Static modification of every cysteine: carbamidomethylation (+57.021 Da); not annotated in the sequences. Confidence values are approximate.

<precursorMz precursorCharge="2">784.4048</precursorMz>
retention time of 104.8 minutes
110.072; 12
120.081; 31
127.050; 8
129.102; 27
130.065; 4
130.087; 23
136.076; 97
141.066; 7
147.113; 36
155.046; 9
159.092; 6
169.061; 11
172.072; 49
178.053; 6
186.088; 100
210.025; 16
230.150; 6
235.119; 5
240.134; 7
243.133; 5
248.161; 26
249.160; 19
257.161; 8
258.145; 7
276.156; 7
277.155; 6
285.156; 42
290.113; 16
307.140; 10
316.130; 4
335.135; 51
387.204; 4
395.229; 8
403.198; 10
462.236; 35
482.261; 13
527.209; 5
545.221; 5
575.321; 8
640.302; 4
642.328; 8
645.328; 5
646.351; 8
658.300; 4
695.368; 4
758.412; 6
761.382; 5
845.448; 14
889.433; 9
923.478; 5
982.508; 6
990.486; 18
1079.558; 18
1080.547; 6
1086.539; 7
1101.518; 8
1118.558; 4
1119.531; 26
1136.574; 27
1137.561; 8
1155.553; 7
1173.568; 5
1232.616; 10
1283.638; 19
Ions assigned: imm(H) = 110.072, imm(F) = 120.081, y1-H2O = 129.102, y1-NH3 = 130.087, imm(Y) = 136.076, y1 = 147.113, b2-NH3 = 169.061, b2 = 186.088, y2-H2O = 230.150, PH internal = 235.119, y2 = 248.161, LY-CO internal = 249.160, a3 = 257.161, LY internal = 277.155, b3 = 285.156, y3 = 395.229, b9(2+) = 462.236, y4 = 482.261, y11(2+) = 642.328, y5 = 645.328, y6 = 758.412, y7 = 845.448, b9 = 923.478, y8 = 982.508, y9 = 1079.558, b10 = 1086.539, y10-H2O = 1118.558, y10-NH3 = 1119.531, y10 = 1136.574, b11-H2O = 1155.553, b11 = 1173.568, y11 = 1283.638
Likeliest peptide: ANVFGPHSLYSFTK - good, 90%
Precursor mass error: +7.6 ppm; Matched intensity: 67%; Backbone bonds with an ion: 12 of 13; From protein: Uncharacterized protein (LtaPh_2503900, A0A640KN77); Location: 4-17; Neutral mass: 1566.795 Da; Order taken from the database: A1-N2

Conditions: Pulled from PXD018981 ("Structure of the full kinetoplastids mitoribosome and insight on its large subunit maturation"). The study covers Leishmania tarentolae and Trypanosoma cruzi cruzi. The protein sample was treated with trypsin for digestion. Fragmentation was carried out by HCD, with Q Exactive as the instrument.